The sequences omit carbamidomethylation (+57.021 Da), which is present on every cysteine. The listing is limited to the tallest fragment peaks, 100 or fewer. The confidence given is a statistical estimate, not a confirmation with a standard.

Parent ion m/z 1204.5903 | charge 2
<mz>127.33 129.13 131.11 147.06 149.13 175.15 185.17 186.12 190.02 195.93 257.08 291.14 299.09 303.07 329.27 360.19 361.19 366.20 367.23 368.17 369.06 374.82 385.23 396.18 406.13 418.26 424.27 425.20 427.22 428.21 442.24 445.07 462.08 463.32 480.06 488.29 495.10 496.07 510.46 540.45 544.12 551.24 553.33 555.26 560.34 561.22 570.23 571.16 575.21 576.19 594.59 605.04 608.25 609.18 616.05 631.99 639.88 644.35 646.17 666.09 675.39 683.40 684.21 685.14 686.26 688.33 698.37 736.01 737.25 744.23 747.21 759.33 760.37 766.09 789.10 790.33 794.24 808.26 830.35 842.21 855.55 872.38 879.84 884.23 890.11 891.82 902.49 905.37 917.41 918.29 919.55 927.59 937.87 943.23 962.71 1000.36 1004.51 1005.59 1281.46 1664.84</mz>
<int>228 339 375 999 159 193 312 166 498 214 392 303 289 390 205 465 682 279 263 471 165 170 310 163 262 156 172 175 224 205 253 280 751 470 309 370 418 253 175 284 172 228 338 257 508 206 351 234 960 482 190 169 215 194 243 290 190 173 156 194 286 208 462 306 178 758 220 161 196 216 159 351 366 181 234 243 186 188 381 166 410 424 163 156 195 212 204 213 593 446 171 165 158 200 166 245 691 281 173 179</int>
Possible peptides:
1) (ac)-M(ox)LGQQQQQQLYSSAALLTGER, probable, 90%
Formula: C101H166N30O36S
Calculated monoisotopic mass: 2407.1802 Da
Error: -5.9 ppm
Intensity explained: 32%
Bonds covered: 16 of 20
Observed mass: 2407.166 Da
Interpreted peaks:
y5+ 575.21
y6+ 688.33
y4+ 462.08
y10+ 1004.51
y3+ 361.19
y9+ 917.41
b1+ 190.02
y5+ isotope 576.19
b3+ 360.19
y9+ isotope 918.29
b7+ 872.38
b2+ 303.07
y8+ 830.35
b4+ 488.29
y7+ 759.33
y10+ isotope 1005.59
b8+ 1000.36
b6+ 744.23
y1+ 175.15
y15+ 1664.84

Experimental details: organism=Mus musculus. The sample: material: foetal testis; time: embryonic day 16.5; genotype: Spocd1 HA-tagged (Spocd1HA/+); treatment: benzonase; extract: anti-HA immunoprecipitation. Proteins were subjected to digestion with trypsin. Acquisition: HCD on Orbitrap Fusion Lumos. Fragment masses are of low resolution, good to about 0.5 m/z.